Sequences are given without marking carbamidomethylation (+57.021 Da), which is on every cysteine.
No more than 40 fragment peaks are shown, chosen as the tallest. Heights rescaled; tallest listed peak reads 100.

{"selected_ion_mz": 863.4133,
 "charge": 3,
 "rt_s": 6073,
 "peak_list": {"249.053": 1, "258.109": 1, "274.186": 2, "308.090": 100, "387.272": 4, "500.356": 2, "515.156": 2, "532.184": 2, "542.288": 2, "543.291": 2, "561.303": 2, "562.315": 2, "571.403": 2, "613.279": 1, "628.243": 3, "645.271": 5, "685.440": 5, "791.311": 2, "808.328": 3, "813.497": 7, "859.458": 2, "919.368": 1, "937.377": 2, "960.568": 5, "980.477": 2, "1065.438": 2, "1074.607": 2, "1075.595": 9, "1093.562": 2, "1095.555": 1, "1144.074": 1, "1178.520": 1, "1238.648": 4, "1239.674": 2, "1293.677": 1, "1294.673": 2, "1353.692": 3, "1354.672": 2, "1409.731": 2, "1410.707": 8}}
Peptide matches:
1. QNCELYEQLGDYN[Deamidated]FQNALLVR, 85%
Modified residues: deamidation on N13
Formula: C113H170N30O38S
Monoisotopic mass: 2587.2013 Da
Matched intensity: 38%
Bond coverage: 17 of 20
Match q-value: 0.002
Species: Oryctolagus cuniculus
Observed mass: 2587.218 Da
Fragment matches: y2 274.186; y3 387.272; y4 500.356; y5 571.403; y6 685.440; y7 813.497; y8 960.568; y9 1075.595; y10 1238.648; y11 1353.692; y12 1410.707; y18(2+) 1093.562; b4 532.184; b5 645.271; b6 808.328; b7 937.377; b8 1065.438; b9 1178.520; b4-NH3 515.156; b5-NH3 628.243; b6-NH3 791.311; b7-H2O 919.368

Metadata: Conditions of this sample: organism: Ixodes scapularis; material: saliva. Protease used: trypsin. Acquisition was done on Q Exactive.